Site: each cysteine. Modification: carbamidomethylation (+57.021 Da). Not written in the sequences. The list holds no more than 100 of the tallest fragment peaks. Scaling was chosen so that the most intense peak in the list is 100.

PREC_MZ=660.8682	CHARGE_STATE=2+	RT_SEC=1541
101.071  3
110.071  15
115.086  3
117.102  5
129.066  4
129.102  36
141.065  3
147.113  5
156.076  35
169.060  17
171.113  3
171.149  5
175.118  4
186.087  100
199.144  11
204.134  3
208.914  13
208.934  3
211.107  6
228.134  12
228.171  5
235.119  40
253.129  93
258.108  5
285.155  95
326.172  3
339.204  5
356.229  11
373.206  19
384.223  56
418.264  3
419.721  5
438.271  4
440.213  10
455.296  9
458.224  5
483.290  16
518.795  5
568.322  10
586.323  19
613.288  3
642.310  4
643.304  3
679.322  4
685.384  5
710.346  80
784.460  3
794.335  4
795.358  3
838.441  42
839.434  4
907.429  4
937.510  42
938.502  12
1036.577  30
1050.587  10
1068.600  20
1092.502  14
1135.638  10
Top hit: GQVVVKPGTTTPH - 0.99
Calculated monoisotopic mass: 1319.7197 Da
Share of listed intensity explained: 78%
Bonds covered: 8 of 12
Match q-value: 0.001
Protein: Elongation factor Tu (tuf, A0A9R0NR97)
Protein positions: 293-305
Stretches of unproven order: G1-Q2, G8-T11
Peak identities:
156.076 → y1
253.129 → y2
613.288 → y6
710.346 → y7
838.441 → y8
419.721 → y8++
937.510 → y9
1036.577 → y10
518.795 → y10++
1135.638 → y11
568.322 → y11++
186.087 → b2
285.155 → b3
384.223 → b4
483.290 → b5
1068.600 → b11
235.119 → y2-H2O
169.060 → b2-NH3
1050.587 → b11-H2O
356.229 → a4
455.296 → a5
171.149 → internal-VV-CO
199.144 → internal-VV
228.134 → internal-QV
228.171 → internal-VK
458.224 → internal-PGTTT
101.071 → Imm-Q
110.071 → Imm-H

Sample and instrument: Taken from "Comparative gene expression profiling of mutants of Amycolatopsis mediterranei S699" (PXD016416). Taxonomy: Amycolatopsis mediterranei S699. The sample: material: cells. The enzyme used for digestion was trypsin. Spectra from Q Exactive.